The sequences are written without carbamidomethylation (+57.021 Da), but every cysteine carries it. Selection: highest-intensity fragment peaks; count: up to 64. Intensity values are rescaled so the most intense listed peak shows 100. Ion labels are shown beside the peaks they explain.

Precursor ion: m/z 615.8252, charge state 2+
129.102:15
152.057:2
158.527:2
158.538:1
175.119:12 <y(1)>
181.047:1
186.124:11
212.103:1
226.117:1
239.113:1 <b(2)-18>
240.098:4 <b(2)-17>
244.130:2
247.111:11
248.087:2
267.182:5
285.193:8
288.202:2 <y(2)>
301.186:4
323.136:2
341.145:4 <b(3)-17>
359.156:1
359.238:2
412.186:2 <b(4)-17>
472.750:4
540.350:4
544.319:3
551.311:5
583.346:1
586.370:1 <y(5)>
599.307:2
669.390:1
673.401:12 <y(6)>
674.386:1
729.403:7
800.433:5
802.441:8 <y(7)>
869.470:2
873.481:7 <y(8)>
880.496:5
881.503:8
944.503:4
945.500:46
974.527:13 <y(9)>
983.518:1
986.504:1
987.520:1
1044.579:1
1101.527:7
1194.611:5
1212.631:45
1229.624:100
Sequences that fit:
1. QQTAESQAVIR | 99%
PTMs: none
Chemical formula: C50H87N17O19
Monoisotopic mass: 1229.6364 Da
Mass error: -0.5 ppm
Explained intensity: 16%
Bond coverage: 7 of 10
Protein: D-ribose pyranase (rbsD, Q8XAW8)
Order taken from the database: Q7-V9

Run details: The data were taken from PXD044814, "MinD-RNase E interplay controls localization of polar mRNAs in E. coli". Sample from Escherichia coli. Experimental condition: strain: chi1488 (minicell-producing); material: minicells (cell poles); extract: anti-GFP pull-down of MS2-GFP-bound RNA, on-bead tryptic digest. Cleaved with trypsin. The instrument used was Q Exactive Plus. The software merged each recognised isotope cluster into one peak at charge 1.